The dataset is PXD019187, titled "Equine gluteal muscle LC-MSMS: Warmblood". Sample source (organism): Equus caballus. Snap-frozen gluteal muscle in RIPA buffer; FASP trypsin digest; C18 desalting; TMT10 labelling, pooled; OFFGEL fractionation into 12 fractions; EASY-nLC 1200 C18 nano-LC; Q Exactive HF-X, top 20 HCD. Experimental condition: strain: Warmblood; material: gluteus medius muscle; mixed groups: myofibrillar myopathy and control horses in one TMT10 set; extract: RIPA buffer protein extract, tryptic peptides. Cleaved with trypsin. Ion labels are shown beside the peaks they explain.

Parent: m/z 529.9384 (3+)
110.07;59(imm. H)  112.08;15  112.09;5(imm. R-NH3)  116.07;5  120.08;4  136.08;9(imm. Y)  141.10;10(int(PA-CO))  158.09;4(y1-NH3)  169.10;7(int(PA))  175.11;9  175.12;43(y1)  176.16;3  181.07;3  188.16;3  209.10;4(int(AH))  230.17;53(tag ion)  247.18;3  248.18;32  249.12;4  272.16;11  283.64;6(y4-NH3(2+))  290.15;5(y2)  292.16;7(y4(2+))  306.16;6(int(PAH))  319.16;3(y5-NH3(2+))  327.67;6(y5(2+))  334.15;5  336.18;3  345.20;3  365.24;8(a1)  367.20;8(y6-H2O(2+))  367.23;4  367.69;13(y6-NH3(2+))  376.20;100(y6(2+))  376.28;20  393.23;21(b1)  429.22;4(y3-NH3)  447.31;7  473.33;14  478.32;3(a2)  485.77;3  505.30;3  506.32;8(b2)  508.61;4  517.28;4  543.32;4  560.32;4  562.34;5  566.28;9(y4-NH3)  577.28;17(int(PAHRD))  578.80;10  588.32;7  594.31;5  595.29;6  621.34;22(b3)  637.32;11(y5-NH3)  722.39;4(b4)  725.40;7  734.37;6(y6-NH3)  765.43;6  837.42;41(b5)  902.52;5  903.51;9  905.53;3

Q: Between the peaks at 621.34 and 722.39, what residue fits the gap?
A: A difference of 101.05 is observed; it matches threonine (T), residue mass 101.05.

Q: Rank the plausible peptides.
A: [+229.1629]-YIDTDPAHRDR
Match confidence: almost certain, 99%